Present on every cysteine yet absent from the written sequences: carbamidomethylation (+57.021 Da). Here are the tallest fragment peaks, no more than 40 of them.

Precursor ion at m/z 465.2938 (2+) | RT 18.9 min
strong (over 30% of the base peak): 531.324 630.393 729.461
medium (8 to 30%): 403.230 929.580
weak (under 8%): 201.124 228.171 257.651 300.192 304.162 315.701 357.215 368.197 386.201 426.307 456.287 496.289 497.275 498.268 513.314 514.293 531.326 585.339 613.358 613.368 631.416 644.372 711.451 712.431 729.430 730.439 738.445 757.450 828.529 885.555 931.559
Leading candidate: TVVVKVER 0.99
Modifications: none | Molecular formula: C41H76N12O12 | Calculated monoisotopic mass: 928.5706 Da | Mass error: +2.7 ppm | Intensity explained: 92% | Backbone bonds with an ion: 6 of 7 | Protein: Small ribosomal subunit protein uS17 (rpsQ, B8H4E3) | Neutral mass: 928.573 Da | Residues the ladder does not order: E7-R8
Ion assignments: 201.124 = b2+, 228.171 = int(VK), 257.651 = y4-NH3++, 300.192 = b3+, 304.162 = y2+, 315.701 = y5++, 357.215 = int(KVE), 386.201 = y3-NH3+, 403.230 = y3+, 426.307 = int(VVVK), 456.287 = p-H2O++, 513.314 = y4-H2O+, 514.293 = y4-NH3+, 531.324 = y4+, 613.368 = y5-NH3+, 630.393 = y5+, 711.451 = y6-H2O+, 712.431 = y6-NH3+, 729.461 = y6+, 738.445 = b7-NH3+, 828.529 = y7+, 929.580 = p+

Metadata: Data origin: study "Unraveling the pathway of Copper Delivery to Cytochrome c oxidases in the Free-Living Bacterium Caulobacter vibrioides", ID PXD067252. Sample organism: Caulobacter vibrioides NA1000. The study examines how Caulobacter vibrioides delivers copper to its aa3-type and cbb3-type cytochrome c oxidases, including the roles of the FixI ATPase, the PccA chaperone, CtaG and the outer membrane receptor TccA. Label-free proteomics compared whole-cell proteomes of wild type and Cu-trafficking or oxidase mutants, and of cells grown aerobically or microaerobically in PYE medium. Recorded for this sample: strain: NA1000; material: whole cells. The peptides result from digestion with trypsin. Instrument for these spectra: timsTOF Pro.